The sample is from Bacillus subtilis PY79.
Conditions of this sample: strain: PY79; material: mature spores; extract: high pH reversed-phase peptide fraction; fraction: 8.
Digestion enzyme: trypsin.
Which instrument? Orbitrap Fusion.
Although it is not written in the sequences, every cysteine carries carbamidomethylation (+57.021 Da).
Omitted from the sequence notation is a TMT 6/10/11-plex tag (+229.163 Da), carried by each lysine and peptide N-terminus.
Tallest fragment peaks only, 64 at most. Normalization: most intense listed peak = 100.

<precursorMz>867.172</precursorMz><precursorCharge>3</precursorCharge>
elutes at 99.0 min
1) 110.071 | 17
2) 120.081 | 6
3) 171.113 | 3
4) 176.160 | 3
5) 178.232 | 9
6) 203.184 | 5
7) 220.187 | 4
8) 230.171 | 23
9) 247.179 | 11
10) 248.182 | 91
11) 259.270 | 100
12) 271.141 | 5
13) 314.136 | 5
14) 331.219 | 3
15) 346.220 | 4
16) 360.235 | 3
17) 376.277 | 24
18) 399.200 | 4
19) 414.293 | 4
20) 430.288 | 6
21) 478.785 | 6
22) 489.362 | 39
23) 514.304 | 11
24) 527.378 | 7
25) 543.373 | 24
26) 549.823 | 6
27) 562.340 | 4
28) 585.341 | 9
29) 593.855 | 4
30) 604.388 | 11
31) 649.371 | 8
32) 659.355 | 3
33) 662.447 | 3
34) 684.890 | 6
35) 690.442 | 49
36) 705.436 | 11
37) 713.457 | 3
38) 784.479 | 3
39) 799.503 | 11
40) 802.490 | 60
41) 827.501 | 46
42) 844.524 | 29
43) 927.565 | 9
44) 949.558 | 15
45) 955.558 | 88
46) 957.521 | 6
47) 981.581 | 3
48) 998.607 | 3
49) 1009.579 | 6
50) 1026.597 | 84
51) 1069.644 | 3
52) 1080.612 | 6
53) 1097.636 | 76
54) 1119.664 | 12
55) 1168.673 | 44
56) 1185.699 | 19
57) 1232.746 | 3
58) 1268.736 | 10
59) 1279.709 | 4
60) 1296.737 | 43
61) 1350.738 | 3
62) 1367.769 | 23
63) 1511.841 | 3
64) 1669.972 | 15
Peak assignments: Imm-H at 110.071 | Imm-F at 120.081 | internal LG at 171.113 | intact tag at 230.171 | internal QAA at 271.141 | internal PTD at 314.136 | b_1 at 331.219 | y_1 at 376.277 | b_2 at 430.288 | y_2 at 489.362 | b_3 at 543.373 | y_3 at 604.388 | a_4 at 662.447 | b_4 at 690.442 | y_4 at 705.436 | y_5-18 at 784.479 | a_5 at 799.503 | y_5 at 802.490 | b_5 at 827.501 | a_6 at 927.565 | y_6 at 949.558 | b_6 at 955.558 | a_7 at 998.607 | b_7-17 at 1009.579 | b_7 at 1026.597 | a_8 at 1069.644 | b_8-17 at 1080.612 | b_8 at 1097.636 | y_8 at 1119.664 | b_9 at 1168.673 | y_9 at 1232.746 | a_10 at 1268.736 | b_10-17 at 1279.709 | b_10 at 1296.737 | b_11-17 at 1350.738 | b_11 at 1367.769
Top candidate: TVLFHQAAAQALGLFPTDLK
Estimated confidence: very strong, 99%
Modifications: only the fixed ones
Explained intensity: 67%
Bonds covered: 18 of 19
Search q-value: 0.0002
Source protein: Uncharacterized HTH-type transcriptional regulator YcgE (ycgE, O31472)
Protein positions: 25-44
Measured neutral mass: 2598.494 Da